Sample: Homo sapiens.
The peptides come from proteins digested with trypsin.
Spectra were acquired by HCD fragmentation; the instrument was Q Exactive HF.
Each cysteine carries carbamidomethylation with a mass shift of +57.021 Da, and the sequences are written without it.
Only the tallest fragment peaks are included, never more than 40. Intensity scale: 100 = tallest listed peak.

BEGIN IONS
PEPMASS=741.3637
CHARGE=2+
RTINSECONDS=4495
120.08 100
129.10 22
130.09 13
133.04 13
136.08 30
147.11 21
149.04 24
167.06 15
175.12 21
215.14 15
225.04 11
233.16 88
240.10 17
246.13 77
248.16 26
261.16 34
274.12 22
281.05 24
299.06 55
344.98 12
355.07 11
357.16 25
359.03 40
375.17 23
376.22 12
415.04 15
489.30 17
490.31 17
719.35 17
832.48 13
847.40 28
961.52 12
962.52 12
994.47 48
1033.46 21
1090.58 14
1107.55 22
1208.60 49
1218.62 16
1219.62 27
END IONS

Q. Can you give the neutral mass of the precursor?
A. Evaluating 2 × (m/z − 1.00728) gives 1480.713 Da.

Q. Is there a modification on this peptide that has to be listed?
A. None to report.

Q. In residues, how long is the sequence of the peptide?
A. The peptide has 12 residues.

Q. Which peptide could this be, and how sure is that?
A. CITLFQNNTTNR (99%)

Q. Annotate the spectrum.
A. 120.08 -> imm F, 133.04 -> a1, 175.12 -> y1, 215.14 -> IT internal, 233.16 -> LF-CO internal, 246.13 -> a2, 261.16 -> LF internal, 274.12 -> b2, 357.16 -> b3-H2O, 375.17 -> b3, 719.35 -> y6, 847.40 -> y7, 994.47 -> y8, 1107.55 -> y9, 1208.60 -> y10